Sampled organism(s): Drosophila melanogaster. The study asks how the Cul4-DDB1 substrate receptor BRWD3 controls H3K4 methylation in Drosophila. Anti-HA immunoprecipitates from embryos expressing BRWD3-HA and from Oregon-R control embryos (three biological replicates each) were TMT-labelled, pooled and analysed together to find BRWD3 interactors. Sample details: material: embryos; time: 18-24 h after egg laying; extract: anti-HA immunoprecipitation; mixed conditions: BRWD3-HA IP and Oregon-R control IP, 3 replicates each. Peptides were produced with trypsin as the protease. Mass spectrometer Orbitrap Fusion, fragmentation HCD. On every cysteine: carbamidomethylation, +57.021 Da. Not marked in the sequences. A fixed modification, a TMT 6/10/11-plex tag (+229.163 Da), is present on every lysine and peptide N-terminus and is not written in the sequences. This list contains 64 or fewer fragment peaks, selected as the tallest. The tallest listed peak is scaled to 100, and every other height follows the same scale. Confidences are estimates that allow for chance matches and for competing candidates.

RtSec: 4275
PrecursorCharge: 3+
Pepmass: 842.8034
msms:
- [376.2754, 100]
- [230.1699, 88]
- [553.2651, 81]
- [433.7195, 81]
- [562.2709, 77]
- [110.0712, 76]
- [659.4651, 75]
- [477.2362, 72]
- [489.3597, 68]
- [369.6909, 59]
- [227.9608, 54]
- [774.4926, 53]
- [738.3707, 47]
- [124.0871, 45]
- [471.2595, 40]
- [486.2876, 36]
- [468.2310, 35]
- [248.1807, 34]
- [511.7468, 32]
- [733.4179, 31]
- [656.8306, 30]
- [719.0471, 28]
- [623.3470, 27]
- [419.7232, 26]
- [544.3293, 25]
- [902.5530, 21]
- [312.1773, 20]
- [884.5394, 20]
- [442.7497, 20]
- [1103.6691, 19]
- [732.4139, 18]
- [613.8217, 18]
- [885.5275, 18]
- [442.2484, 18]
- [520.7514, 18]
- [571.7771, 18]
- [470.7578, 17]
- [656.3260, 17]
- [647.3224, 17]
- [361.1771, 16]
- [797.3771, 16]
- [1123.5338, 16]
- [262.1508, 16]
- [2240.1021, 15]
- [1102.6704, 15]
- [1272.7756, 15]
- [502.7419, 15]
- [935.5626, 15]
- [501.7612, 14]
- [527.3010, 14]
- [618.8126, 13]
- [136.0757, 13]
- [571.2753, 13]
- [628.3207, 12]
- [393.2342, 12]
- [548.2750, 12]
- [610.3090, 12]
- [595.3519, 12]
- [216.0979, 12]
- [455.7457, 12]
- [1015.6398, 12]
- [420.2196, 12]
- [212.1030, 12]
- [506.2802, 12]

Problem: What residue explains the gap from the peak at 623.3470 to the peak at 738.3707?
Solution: A residue mass of 115.0269, that of aspartate (D), matches the observed gap of 115.0237.

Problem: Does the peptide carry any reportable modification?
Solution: Modifications to report: none.

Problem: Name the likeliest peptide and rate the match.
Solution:
* AANHDQSSTIGLSLQDGLLK - 0.99

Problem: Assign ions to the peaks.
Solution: 376.2754: y1 | 230.1699: cleaved tag | 433.7195: b6^2 | 562.2709: b9-H2O^2 | 110.0712: Imm-H | 659.4651: y4 | 477.2362: b7^2 | 489.3597: y2 | 369.6909: b5^2 | 774.4926: y5 | 738.3707: b5 | 486.2876: b3 | 468.2310: b7-H2O^2 | 511.7468: b8-H2O^2 | 623.3470: b4 | 902.5530: y6 | 312.1773: b4^2 | 884.5394: y6-H2O | 1103.6691: y8+i | 885.5275: y6-NH3 | 520.7514: b8^2 | 571.7771: b9^2+i | 656.3260: b11^2 | 647.3224: b11-H2O^2 | 361.1771: b5-NH3^2 | 1123.5338: b9-H2O | 1102.6704: y8 | 1272.7756: y10 | 618.8126: b10-H2O^2 | 571.2753: b9^2 | 595.3519: a4 | 216.0979: internal-QS | 1015.6398: y7

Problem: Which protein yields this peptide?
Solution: Laminin subunit alpha (LanA, Q00174), residues 3095 to 3114; it is shared, with other genes numbering 1.